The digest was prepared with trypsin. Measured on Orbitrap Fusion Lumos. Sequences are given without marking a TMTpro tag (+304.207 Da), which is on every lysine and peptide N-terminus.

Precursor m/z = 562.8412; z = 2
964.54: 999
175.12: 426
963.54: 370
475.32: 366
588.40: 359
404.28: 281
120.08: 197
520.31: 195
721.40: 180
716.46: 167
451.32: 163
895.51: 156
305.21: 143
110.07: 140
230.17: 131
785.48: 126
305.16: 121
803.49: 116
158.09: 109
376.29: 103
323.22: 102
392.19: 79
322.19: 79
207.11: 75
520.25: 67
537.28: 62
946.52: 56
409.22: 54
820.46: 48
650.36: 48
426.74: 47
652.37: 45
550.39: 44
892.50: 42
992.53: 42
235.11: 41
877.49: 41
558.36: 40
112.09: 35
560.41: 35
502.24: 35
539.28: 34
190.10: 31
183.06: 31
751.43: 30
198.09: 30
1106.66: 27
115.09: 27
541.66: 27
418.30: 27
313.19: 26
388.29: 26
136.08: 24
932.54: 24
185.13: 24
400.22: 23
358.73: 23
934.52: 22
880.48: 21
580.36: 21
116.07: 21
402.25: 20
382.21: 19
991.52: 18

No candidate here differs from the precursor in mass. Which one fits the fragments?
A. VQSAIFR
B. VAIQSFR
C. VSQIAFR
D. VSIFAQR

B. Match counts for b and y ions: 5 for A, 11 for B, 5 for C and 3 for D.

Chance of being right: 0.99
Peaks accounted for: y1 (175.12) | b2 (475.32) | b3 (588.40) | b1 (404.28) | immonium F (120.08) | y6 (721.40) | b4 (716.46) | cleaved tag (305.21) | b5-H2O (785.48) | y2-NH3 (305.16) | b5 (803.49) | y1-NH3 (158.09) | a1 (376.29) | y3-NH3 (392.19) | y2 (322.19) | internal SF-CO (207.11) | y4-NH3 (520.25) | y4 (537.28) | y3 (409.22) | y5 (650.36) | internal SF (235.11) | immonium R-NH3 (112.09) | a3 (560.41) | internal AIQ (313.19) | b6-H2O (932.54) | internal AI (185.13) | internal AIQS (400.22)